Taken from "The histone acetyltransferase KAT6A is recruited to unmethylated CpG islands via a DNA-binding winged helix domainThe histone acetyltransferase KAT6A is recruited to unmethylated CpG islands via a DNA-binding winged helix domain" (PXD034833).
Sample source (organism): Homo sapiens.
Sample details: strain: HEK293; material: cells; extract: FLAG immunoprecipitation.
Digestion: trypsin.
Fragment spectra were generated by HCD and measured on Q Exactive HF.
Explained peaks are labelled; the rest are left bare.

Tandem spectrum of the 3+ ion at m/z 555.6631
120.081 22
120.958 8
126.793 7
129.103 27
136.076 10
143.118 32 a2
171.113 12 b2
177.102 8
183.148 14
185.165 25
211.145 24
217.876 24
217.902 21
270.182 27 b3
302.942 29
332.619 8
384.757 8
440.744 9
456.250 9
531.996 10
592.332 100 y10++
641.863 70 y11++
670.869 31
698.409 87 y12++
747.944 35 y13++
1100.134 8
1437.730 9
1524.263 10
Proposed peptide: GLVLVPSRELAQQVR
P(correct): 0.90
Modified residues: none
Formula: C73H129N23O21
Precursor error: -3.5 ppm
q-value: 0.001
Precursor neutral mass: 1663.967 Da